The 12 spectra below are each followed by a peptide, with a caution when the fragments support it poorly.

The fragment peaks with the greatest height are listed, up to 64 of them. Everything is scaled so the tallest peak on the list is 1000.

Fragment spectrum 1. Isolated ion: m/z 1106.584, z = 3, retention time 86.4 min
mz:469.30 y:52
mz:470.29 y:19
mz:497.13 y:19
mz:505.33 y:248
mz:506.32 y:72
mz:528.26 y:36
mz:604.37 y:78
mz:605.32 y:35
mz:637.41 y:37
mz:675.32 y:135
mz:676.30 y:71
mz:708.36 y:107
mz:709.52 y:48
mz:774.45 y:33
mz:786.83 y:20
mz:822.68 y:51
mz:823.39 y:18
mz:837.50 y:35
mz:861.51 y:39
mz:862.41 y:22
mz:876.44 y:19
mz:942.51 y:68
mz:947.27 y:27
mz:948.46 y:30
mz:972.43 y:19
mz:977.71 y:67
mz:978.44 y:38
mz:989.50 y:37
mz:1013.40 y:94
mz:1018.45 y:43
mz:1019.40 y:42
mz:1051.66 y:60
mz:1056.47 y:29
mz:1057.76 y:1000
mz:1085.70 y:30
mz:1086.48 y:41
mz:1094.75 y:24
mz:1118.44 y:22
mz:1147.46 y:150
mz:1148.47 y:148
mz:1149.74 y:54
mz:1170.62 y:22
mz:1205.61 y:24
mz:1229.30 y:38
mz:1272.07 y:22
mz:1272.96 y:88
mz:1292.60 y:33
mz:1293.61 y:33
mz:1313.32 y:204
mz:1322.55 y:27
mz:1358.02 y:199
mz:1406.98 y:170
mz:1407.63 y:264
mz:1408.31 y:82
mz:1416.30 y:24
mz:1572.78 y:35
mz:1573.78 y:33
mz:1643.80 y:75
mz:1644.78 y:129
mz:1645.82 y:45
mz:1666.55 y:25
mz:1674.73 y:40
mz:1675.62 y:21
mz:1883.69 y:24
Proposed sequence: (tmt)-APAPAAPAAAEPQAEAPAAAASSEQSVAVK(tmt)E as its M+1 isotope [0.85]
Chemical formula: C138[13C]8H236N36[15N]2O49 | Protein match: Brain acid soluble protein 1 (Basp1, Q91XV3) | Protein positions: 196-226 | Neutral mass: 3316.730 Da (M+1 peak) | Order taken from the database: A1-A3, P4-A5, P7-A8, P12-E15, P17-A20, K30-E31
Fragment annotation:
* 469.30 = b3
* 470.29 = b3 iso1
* 505.33 = y2
* 506.32 = y2 iso1
* 604.37 = y3
* 605.32 = y3 iso1
* 637.41 = b5
* 675.32 = y4
* 676.30 = y4 iso1
* 708.36 = b6
* 709.52 = b6 iso1
* 774.45 = y5
* 786.83 = b15++
* 837.50 = y15++
* 861.51 = y6
* 862.41 = y6 iso1
* 876.44 = b8
* 977.71 = b20++
* 989.50 = y7
* 1013.40 = b21++
* 1018.45 = b10
* 1056.47 = b22++
* 1085.70 = y20++
* 1118.44 = y8
* 1147.46 = b11
* 1205.61 = y9
* 1272.07 = b26++
* 1292.60 = y10
* 1293.61 = y10 iso1
* 1406.98 = b29++
* 1572.78 = b15
* 1573.78 = b15 iso1
* 1643.80 = b16

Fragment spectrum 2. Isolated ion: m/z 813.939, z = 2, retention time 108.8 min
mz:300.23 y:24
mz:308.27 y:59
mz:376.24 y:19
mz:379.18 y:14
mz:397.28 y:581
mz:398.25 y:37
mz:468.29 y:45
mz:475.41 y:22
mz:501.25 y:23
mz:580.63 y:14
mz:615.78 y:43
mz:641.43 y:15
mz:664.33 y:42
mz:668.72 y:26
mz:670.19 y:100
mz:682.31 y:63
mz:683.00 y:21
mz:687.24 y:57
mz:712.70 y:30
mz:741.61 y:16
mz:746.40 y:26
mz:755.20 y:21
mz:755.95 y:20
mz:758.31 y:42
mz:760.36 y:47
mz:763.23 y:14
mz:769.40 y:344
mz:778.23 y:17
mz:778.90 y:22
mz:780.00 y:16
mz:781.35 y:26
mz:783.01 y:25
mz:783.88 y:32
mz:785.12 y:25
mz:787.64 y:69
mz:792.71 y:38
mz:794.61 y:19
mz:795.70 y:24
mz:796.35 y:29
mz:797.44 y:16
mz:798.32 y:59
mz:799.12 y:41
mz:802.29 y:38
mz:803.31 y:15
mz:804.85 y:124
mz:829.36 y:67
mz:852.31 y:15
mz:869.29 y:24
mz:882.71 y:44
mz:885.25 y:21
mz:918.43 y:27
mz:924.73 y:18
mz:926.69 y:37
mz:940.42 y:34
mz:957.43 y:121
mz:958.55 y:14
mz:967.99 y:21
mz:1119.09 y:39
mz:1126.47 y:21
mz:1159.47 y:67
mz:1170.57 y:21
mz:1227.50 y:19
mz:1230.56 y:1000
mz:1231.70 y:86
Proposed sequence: (tmt)-SALWAAQSDAPPLA [0.99]
Chemical formula: C71[13C]4H116N17[15N]O22 | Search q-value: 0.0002 | Protein match: Ankyrin-2 (Ank2, Q8C8R3) | Protein positions: 2958-2971 | Neutral mass: 1625.863 Da | Order taken from the database: S1-L3, S8-D9, P12-A14
Fragment annotation:
* 300.23 = y3
* 379.18 = y4-H2O
* 397.28 = y4
* 398.25 = y4 iso1
* 468.29 = y5
* 501.25 = b3
* 670.19 = y7
* 687.24 = b4
* 758.31 = b5
* 781.35 = y8-NH3
* 798.32 = y8
* 804.85 = prec-H2O++
* 829.36 = b6
* 869.29 = y9
* 957.43 = b7
* 958.55 = b7 iso1
* 1126.47 = y11
* 1159.47 = b9
* 1230.56 = b10
* 1231.70 = b10 iso1

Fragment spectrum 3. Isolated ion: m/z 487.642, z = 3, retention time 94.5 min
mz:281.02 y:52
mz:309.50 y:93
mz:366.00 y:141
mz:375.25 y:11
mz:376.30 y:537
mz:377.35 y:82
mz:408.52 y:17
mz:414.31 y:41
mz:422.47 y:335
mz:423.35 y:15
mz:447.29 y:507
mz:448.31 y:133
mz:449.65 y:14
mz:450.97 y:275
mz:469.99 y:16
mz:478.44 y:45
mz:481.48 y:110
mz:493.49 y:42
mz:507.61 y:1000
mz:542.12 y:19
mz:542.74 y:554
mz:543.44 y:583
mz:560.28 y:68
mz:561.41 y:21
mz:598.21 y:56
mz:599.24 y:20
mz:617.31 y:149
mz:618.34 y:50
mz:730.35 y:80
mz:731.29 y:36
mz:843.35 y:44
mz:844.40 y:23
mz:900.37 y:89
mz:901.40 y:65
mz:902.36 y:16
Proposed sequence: (tmt)-TTQ(deam)VALGLAK(tmt) [0.95]
Chemical formula: C60[13C]8H119N13[15N]2O19 | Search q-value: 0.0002 | Protein match: Transforming growth factor-beta receptor-associated protein 1 (Tgfbrap1, Q3UR70) | Protein positions: 783-792 | Neutral mass: 1459.904 Da | Order taken from the database: T1-Q3, V4-A5
Fragment annotation:
* 309.50 = y4++
* 366.00 = b5++ or y5++
* 376.30 = y1
* 377.35 = y1 iso1
* 422.47 = b6++
* 447.29 = y2
* 448.31 = y2 iso1
* 450.97 = y7++ or b7++
* 481.48 = prec-H2O+++
* 507.61 = b8++
* 543.44 = b9++
* 560.28 = y3
* 561.41 = y3 iso1
* 617.31 = y4
* 618.34 = y4 iso1
* 730.35 = y5
* 844.40 = b6
* 900.37 = y7

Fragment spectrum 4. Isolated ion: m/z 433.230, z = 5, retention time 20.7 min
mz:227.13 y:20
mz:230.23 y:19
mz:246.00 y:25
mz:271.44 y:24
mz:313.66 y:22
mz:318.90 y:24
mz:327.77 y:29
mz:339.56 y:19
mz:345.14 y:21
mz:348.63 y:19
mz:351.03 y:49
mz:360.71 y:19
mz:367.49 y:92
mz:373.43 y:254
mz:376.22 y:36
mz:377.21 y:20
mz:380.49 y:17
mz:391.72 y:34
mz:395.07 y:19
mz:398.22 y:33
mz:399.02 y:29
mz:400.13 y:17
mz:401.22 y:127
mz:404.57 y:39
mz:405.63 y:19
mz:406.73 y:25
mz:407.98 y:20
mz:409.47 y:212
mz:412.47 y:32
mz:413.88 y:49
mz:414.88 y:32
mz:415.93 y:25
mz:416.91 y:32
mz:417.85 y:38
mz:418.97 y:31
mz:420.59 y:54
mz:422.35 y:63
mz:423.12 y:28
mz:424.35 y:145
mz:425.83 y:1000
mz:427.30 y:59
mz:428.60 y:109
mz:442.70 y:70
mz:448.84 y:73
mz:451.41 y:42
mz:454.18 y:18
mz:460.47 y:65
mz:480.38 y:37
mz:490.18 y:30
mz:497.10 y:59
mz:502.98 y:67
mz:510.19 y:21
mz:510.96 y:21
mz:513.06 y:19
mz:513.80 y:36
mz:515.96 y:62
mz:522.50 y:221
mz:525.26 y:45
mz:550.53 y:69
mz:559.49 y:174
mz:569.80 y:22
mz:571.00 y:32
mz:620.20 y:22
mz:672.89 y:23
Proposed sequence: (tmt)-SHSLYPEPTAHTHGAGLR as its M+2 isotope [0.90]
Chemical formula: C92[13C]4H147N28[15N]O28 | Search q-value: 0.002 | Protein match: Zinc transporter ZIP3 (Slc39a3, Q99K24) | Protein positions: 144-161 | Neutral mass: 2161.114 Da (M+2 peak) | Order taken from the database: S1-Y5, P6-E7, P8-A15, G16-R18
Fragment annotation:
* 345.14 = y3
* 373.43 = y11+++
* 409.47 = b5++
* 522.50 = b7++
* 559.49 = y11++

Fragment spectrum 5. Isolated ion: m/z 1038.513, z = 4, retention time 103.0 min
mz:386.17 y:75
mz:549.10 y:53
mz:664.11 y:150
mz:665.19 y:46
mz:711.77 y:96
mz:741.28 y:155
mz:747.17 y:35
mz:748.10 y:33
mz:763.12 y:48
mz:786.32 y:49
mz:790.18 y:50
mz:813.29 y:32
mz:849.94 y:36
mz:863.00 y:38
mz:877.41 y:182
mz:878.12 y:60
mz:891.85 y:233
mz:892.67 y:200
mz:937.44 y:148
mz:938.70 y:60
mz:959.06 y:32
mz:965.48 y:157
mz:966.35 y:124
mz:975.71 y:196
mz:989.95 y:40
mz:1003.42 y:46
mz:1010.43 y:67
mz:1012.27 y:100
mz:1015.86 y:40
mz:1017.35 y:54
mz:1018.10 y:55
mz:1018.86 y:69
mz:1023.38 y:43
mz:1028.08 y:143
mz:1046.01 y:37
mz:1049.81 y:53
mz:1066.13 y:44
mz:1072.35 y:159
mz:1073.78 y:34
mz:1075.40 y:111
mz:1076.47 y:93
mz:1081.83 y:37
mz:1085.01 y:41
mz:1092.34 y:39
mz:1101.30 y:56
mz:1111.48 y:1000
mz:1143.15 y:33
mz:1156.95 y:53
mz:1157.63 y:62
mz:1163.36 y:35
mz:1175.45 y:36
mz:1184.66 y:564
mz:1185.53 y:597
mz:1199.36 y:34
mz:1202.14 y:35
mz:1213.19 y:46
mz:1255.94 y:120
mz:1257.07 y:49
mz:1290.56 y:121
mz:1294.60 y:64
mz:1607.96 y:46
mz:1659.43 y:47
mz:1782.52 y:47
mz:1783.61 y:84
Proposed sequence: (tmt)-VDYAFNTNANREEPVSLAFPNPYQFVSSVDYNPR as its M+1 isotope [0.85]
Chemical formula: C185[13C]4H274N47[15N]O58 | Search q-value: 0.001 | Protein match: Adhesion G protein-coupled receptor L1 (Adgrl1, Q80TR1) | Protein positions: 339-372 | Neutral mass: 4150.023 Da (M+1 peak) | Order taken from the database: V1-E13, P14-V15, S16-L17, P20-N21, P22-V26, S27-V29, N32-R34
Fragment annotation:
* 386.17 = y3
* 549.10 = y4
* 664.11 = y5
* 665.19 = y5 iso1
* 786.32 = y13++
* 877.41 = b13++
* 891.85 = y15++
* 937.44 = y8
* 965.48 = y16++
* 975.71 = b15++
* 1023.38 = b7-NH3
* 1075.40 = b17++
* 1101.30 = y19++
* 1111.48 = b18++
* 1184.66 = b19++
* 1199.36 = y21++
* 1290.56 = b21++
* 1294.60 = y11-NH3

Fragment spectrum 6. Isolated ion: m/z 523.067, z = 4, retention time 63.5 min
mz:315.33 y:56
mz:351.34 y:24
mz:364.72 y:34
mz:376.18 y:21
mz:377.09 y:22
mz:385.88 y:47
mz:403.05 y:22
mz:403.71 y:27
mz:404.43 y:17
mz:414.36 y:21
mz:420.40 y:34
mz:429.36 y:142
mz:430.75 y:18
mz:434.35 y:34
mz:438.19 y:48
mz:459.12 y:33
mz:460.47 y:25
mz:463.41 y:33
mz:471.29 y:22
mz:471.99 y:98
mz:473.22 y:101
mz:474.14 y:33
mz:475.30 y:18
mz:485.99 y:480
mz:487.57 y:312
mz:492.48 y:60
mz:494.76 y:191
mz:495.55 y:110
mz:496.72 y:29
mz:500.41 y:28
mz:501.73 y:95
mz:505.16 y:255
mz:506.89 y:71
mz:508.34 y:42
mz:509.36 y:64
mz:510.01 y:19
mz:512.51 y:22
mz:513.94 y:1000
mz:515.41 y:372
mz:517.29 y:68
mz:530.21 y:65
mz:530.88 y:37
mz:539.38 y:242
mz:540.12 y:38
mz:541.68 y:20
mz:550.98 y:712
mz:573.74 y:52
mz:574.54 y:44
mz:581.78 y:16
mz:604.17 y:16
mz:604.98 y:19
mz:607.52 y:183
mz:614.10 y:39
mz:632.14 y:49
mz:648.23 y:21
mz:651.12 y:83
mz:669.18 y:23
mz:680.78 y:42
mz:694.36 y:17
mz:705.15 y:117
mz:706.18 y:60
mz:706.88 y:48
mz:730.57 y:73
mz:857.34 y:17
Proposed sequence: (tmt)-SLAISSSLASDVVRPK(tmt) as its M+1 isotope [0.99]
Chemical formula: C86[13C]8H164N22[15N]2O28 | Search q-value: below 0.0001 | Protein match: Muscular LMNA-interacting protein (Mlip, Q5FW52) | Protein positions: 157-172 | Neutral mass: 2088.239 Da (M+1 peak) | Order taken from the database: S1-S6, D11-R14
Fragment annotation:
* 376.18 = y1
* 471.99 = y6++
* 473.22 = y2
* 474.14 = y2 iso1
* 485.99 = b8-H2O++
* 494.76 = b8++
* 515.41 = y7++
* 550.98 = y8++
* 607.52 = y9++
* 651.12 = y10++

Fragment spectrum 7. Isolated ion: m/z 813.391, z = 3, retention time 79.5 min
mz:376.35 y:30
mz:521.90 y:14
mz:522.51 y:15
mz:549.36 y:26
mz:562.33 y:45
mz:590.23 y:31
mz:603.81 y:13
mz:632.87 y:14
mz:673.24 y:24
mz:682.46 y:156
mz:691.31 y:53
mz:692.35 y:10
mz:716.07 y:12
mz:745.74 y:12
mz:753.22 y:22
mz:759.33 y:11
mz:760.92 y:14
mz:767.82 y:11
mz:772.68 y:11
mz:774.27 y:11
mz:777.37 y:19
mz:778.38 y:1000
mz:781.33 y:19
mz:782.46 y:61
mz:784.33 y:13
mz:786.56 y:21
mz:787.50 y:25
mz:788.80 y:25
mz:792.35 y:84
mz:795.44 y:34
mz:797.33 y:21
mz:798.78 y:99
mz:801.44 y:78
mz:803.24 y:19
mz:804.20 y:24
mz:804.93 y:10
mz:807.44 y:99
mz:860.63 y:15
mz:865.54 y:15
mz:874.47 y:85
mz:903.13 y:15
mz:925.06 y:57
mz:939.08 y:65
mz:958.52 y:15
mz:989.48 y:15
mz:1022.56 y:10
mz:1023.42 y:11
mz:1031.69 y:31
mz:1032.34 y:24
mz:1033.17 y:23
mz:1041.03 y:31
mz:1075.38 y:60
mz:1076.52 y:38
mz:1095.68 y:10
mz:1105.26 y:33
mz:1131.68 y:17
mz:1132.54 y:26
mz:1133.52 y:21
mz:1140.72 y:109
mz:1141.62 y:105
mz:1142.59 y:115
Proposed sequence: (tmt)-GSSETPATDVFSSTEEGEK(tmt) plus a sodium ion in place of a proton (+21.982 Da), site not determined [0.90]
Protein match: 26S proteasome non-ATPase regulatory subunit 12 (Psmd12, Q9D8W5) | Protein positions: 331-349 | Neutral mass: 2437.151 Da
Fragment annotation:
* 376.35 = y1
* 562.33 = y3
* 590.23 = b4
* 682.46 = y10++
* 798.78 = b14++
* 807.44 = prec-H2O+++
* 874.47 = b15++ or y14++
* 925.06 = y15++
* 939.08 = b16++
* 1075.38 = b9

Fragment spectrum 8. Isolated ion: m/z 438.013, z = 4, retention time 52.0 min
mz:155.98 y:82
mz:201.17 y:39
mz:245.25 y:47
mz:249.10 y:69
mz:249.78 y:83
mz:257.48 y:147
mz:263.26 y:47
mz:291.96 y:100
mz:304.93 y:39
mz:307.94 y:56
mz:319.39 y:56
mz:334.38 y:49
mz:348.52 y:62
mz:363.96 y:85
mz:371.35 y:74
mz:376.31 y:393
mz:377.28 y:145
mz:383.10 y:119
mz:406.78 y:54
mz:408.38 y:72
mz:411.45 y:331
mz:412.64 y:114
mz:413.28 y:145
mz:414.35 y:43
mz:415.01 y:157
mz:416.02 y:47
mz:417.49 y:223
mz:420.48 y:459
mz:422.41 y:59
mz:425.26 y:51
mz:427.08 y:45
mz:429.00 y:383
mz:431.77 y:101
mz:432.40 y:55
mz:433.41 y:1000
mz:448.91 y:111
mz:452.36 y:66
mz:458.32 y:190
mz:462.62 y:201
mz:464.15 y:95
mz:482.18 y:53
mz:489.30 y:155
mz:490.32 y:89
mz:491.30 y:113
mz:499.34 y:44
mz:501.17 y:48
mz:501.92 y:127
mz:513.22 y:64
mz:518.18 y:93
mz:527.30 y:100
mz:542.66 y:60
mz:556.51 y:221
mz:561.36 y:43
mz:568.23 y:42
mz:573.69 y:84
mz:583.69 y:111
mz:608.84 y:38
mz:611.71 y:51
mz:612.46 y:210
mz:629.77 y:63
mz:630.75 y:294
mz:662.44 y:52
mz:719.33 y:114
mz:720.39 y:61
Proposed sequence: (tmt)-GTHGLEVPLTHK(tmt) as its M+2 isotope [0.65]
Neutral mass: 1748.023 Da (M+2 peak)
Fragment annotation:
* 291.96 = b4++
* 376.31 = y1
* 377.28 = y1 iso1
* 433.41 = prec-H2O++++
* 462.62 = y6++ or b7++
* 501.92 = b8-H2O++
* 513.22 = y2
* 527.30 = y7++
* 583.69 = y8++

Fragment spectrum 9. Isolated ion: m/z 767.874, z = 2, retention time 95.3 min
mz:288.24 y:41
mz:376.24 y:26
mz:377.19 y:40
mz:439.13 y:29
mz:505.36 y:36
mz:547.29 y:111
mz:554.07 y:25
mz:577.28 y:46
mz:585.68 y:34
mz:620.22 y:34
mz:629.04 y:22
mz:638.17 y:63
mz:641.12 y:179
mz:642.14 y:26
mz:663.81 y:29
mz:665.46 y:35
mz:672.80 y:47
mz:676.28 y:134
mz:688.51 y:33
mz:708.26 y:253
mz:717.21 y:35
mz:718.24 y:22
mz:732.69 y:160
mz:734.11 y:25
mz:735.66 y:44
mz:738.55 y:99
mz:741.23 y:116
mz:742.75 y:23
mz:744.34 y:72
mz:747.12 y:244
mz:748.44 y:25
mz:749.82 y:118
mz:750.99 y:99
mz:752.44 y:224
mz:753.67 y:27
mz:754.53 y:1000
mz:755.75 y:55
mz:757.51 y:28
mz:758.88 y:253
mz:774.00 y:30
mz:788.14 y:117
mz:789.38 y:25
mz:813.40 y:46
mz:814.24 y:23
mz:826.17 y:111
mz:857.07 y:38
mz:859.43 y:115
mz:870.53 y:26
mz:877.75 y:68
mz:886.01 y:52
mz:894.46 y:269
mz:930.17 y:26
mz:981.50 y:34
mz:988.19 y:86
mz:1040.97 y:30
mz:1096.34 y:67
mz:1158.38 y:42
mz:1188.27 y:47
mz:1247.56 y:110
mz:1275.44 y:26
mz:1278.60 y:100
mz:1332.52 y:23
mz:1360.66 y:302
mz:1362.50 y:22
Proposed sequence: (tmt)-FGIEAFSDC(triox)LR [0.90]
Chemical formula: C64[13C]4H104N15[15N]O22S | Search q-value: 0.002 | Protein match: D-beta-hydroxybutyrate dehydrogenase, mitochondrial (Bdh1, Q80XN0) | Protein positions: 213-223 | Neutral mass: 1533.733 Da | Order taken from the database: G2-I3
Fragment annotation:
* 288.24 = y2
* 377.19 = b1
* 439.13 = y3
* 547.29 = b3
* 554.07 = y4
* 641.12 = y5
* 642.14 = y5 iso1
* 676.28 = b4
* 747.12 = b5
* 758.88 = prec-H2O++
* 788.14 = y6
* 859.43 = y7
* 894.46 = b6
* 981.50 = b7
* 988.19 = y8
* 1096.34 = b8
* 1158.38 = y10
* 1247.56 = b9
* 1332.52 = a10
* 1360.66 = b10

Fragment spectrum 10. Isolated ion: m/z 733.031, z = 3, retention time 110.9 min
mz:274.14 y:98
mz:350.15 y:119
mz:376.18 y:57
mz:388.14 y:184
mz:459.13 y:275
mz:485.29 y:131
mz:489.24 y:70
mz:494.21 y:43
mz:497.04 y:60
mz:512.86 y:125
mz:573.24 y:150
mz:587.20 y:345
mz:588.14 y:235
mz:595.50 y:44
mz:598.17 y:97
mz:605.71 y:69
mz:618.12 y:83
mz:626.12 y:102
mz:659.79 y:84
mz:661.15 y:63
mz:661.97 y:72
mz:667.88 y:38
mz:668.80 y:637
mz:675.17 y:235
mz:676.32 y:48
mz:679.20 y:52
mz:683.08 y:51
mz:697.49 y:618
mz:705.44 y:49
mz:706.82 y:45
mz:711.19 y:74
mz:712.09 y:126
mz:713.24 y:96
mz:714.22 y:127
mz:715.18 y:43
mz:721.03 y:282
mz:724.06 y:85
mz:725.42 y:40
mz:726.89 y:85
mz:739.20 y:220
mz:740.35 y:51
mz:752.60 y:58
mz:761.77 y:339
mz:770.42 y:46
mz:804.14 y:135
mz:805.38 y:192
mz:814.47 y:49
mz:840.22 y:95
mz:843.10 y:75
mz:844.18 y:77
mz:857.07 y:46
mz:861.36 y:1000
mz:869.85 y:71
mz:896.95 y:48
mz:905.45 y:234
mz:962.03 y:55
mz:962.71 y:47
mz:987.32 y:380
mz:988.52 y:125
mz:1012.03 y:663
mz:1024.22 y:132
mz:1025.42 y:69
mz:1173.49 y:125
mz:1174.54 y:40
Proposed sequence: none found
Neutral mass: 2196.071 Da

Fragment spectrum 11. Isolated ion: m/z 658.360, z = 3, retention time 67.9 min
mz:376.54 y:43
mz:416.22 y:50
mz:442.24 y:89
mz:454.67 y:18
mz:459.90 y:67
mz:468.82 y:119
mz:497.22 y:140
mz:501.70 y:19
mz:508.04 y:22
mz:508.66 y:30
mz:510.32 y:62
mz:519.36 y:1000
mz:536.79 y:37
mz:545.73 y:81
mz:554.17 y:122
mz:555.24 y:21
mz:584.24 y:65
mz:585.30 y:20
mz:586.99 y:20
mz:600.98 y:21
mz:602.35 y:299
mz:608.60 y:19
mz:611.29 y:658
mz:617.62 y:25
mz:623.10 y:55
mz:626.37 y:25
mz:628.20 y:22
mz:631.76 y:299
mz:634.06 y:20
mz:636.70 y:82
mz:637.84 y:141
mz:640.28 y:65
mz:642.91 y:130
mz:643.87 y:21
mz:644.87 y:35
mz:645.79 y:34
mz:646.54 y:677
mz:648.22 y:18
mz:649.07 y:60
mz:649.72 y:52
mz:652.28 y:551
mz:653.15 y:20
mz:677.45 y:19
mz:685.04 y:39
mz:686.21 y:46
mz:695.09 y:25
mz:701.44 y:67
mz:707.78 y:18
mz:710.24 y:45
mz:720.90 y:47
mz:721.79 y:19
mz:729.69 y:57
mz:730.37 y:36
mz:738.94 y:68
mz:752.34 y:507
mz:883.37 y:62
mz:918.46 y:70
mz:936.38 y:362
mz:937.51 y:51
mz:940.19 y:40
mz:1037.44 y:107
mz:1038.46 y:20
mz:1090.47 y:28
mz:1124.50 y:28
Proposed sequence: (tmt)-PGGLPTPSPGPTTSPGPAR [0.99]
Chemical formula: C84[13C]4H142N23[15N]O27 | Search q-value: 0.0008 | Protein match: Tetratricopeptide repeat protein 9B (Ttc9b, Q9D6E4) | Protein positions: 101-119 | Neutral mass: 1972.058 Da | Order taken from the database: P1-L4, P5-T6, P9-G10, P11-T12, P15-R19
Fragment annotation:
* 442.24 = y9++
* 468.82 = b8++
* 497.22 = y5
* 519.36 = y11++
* 545.73 = b10++
* 554.17 = b4
* 555.24 = b4 iso1
* 584.24 = y6
* 585.30 = y6 iso1
* 602.35 = y13-H2O++
* 611.29 = y13++
* 644.87 = b12++
* 652.28 = prec-H2O+++
* 710.24 = y15++
* 738.94 = b14++
* 752.34 = b6
* 883.37 = y9
* 918.46 = b8-H2O
* 936.38 = b8
* 937.51 = b8 iso1
* 1037.44 = y11
* 1038.46 = y11 iso1
* 1090.47 = b10
* 1124.50 = y12

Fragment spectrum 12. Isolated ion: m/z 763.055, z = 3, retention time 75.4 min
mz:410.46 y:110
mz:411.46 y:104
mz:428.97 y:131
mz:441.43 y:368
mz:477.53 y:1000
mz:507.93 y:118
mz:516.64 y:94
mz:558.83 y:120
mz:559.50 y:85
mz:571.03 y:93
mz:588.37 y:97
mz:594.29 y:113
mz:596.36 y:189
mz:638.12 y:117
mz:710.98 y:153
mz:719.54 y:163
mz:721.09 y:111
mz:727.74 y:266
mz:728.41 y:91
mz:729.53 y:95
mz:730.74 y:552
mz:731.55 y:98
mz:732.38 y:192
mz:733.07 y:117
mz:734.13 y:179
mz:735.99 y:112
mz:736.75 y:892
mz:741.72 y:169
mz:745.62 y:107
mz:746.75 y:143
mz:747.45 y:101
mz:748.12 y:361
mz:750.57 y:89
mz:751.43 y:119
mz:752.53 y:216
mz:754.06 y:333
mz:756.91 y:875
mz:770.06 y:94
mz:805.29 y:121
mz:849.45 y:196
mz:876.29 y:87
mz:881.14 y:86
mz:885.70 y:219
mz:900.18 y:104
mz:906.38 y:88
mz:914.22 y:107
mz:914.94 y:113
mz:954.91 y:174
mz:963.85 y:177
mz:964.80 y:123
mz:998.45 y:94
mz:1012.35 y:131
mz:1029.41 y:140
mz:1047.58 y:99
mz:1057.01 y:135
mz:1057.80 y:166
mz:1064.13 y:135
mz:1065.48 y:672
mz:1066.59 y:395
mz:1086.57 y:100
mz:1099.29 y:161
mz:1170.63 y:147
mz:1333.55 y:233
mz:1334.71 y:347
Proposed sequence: (tmt)-NLRPQDYASYTC(cam)QVSVR as its M+1 isotope [0.99]
Chemical formula: C95[13C]4H157N28[15N]O31S | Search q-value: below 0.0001 | Protein match: MAM domain-containing glycosylphosphatidylinositol anchor protein 1 (Mdga1, Q0PMG2) | Protein positions: 203-219 | Neutral mass: 2286.143 Da (M+1 peak) | Order taken from the database: N1-D6, V14-R17
Fragment annotation:
* 477.53 = b6++
* 558.83 = b7++
* 588.37 = y5
* 594.29 = b8++
* 719.54 = b10++
* 748.12 = y6
* 756.91 = prec-H2O+++
* 770.06 = b11++
* 849.45 = y7
* 914.22 = b13++
* 1012.35 = y8
* 1047.58 = b16-H2O++
* 1099.29 = y9
* 1333.55 = y11

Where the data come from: Species of origin: Mus musculus. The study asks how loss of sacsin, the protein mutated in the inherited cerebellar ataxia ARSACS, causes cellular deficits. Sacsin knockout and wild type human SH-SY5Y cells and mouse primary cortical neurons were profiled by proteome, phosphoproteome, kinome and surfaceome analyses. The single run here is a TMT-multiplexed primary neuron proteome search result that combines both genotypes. The digesting enzyme was trypsin. Fragmentation | CID. Fragment tolerance: 0.5 m/z.